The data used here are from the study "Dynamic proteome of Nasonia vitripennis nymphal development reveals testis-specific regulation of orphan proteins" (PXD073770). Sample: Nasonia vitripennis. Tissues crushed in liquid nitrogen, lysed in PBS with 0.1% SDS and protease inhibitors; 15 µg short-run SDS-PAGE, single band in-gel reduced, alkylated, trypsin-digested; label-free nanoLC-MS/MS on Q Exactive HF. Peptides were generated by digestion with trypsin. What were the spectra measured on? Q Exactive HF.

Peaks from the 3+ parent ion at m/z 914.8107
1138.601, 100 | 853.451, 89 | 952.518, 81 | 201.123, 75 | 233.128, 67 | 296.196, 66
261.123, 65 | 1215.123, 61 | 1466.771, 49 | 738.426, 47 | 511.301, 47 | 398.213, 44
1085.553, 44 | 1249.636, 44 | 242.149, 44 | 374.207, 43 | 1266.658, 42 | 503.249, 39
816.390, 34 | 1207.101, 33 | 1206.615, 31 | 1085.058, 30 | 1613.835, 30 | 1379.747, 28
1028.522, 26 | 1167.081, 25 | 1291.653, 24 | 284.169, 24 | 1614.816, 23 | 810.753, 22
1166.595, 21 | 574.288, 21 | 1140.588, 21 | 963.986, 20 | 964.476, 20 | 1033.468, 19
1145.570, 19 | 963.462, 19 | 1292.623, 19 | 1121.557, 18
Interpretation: VTLPYLEANQFSLQWVDNILNHK
P(correct): 99%
Mods: none; Calculated monoisotopic mass: 2741.4177 Da; Matched intensity: 82%; Cleavages seen: 17 of 22; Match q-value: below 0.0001; Organism: Nasonia vitripennis; Residues the ladder does not order: V1-T2, A8-Q10, N18-I19, H22-K23
Peak annotations: b2 = 201.123 | PY-CO internal = 233.128 | LQ internal = 242.149 | PY internal = 261.123 | y2 = 284.169 | b3-H2O = 296.196 | LPY internal = 374.207 | y3 = 398.213 | PYLE internal = 503.249 | y4 = 511.301 | PYLEA internal = 574.288 | y6 = 738.426 | y7 = 853.451 | y8 = 952.518 | y16 2+ = 963.986 | y17 2+ = 1028.522 | y18 2+ = 1085.058 | y18 2+ isotope = 1085.553 | y9-NH3 = 1121.557 | y9 = 1138.601 | y19 2+ = 1166.595 | y20-NH3 2+ = 1206.615 | y20 2+ = 1215.123 | y10-NH3 = 1249.636 | y10 = 1266.658 | y11 = 1379.747 | y12 = 1466.771 | y13 = 1613.835